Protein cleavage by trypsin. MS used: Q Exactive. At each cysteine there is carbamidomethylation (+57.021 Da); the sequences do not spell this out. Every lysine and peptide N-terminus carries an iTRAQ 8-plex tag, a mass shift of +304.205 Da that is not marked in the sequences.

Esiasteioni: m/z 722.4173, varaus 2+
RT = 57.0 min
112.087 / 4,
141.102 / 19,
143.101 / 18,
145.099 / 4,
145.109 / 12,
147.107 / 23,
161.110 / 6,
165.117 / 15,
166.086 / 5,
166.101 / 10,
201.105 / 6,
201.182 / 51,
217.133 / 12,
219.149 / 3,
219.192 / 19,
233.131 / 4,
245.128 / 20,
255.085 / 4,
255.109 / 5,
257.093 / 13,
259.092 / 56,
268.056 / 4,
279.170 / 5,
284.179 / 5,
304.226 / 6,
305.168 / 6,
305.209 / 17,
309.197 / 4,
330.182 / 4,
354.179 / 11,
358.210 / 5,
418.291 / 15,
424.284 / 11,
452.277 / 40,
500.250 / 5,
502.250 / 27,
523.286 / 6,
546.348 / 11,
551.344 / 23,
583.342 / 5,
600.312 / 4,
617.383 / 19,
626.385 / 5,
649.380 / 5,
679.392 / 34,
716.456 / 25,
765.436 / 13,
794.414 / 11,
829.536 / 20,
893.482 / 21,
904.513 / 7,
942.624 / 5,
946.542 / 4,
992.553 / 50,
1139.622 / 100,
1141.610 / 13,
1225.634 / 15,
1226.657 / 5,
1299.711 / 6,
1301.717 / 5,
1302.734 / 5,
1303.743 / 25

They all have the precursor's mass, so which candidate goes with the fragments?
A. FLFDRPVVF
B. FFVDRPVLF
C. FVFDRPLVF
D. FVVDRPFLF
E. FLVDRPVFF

Choose D, FVVDRPFLF. How many b and y ions match? 5 for A, 5 for B, 5 for C, 11 for D and 3 for E.

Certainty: 99%
Annotation: immonium R-NH3 at 112.09, y1 at 166.09, y2 at 279.17, tag ion at 305.21, int. PFL at 358.21, a1 at 424.28, b1 at 452.28, y4 at 523.29, b2 at 551.34, b7 2+ at 583.34, y5 at 679.39, b4 at 765.44, y6 at 794.41, y7 at 893.48, b5-NH3 at 904.51, y8 at 992.55